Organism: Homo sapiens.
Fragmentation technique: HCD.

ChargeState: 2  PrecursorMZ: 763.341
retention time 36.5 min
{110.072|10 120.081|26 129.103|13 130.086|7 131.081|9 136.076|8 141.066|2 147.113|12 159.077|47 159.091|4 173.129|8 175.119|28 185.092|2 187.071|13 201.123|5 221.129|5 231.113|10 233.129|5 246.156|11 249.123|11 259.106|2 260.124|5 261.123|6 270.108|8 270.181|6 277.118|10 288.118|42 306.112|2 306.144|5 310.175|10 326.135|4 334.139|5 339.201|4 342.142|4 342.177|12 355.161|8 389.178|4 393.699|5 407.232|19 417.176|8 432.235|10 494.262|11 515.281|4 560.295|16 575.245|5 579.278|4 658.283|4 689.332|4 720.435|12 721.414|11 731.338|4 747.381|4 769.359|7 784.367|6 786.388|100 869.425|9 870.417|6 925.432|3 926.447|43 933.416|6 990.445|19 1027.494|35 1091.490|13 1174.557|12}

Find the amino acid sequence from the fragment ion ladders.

A neutral mass of 1524.667 Da follows from the precursor at m/z 763.341 with charge 2+.

For the y series, read from the C-terminus and start from water plus a proton (19.018):
y1 175.119: +156.101 = R
y2 246.156: +71.037 = A
y3 432.235: +186.079 = W
y4 560.295: +128.060 = Q
y5 689.332: +129.037 = E
y6 786.388: +97.056 = P
y7 933.416: +147.028 = M(+15.99)
y8 990.445: +57.029 = G
y9 1091.490: +101.045 = T
Step from the final y ion to the whole peptide (MH+): 434.18 = an unassigned stretch

b series (read from the N-terminus; start 1.007, a proton):
b2 159.077: +158.070 = a gap (could be A + S, or G + T, in either order)
b3 288.118: +129.041 = E

From b 288.118, y 1091.490 and the neutral mass: 147.07 = F

So far the sequence reads [158.070]EFTGM(ox)PEQWAR, with masses in place of the unread parts.

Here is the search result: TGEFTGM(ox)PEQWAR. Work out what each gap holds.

158.070: TG, 158.069 by calculation
The peptide's calculated mass is 1524.667 Da.

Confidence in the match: firm, 99%
Interpreted peaks:
- 175.119: y1 +R
- 246.156: y2 +A
- 432.235: y3 +W
- 560.295: y4 +Q
- 689.332: y5 +E
- 786.388: y6 +P
- 393.699: y6^2
- 933.416: y7 +M(ox)
- 990.445: y8 +G
- 1091.490: y9 +T
- 159.077: b2 +TG
- 288.118: b3 +E
- 769.359: y6-NH3
- 869.425: y7-CH4SO
- 926.447: y8-CH4SO
- 1027.494: y9-CH4SO
- 1174.557: y10-CH4SO
- 141.066: b2-H2O
- 270.108: b3-H2O
- 417.176: b4-H2O
- 575.245: b6-H2O
- 131.081: a2
- 260.124: a3
- 731.338: p-CH4SO^2
- 187.071: int GE
- 221.129: int FT-CO
- 231.113: int FT-H2O
- 249.123: int FT
- 259.106: int EF-H2O
- 277.118: int EF
- 306.112: int TGM(ox)
- 306.144: int FTG
- 334.139: int GEF
- 355.161: int PEQ
- 120.081: immonium F
- 159.091: immonium W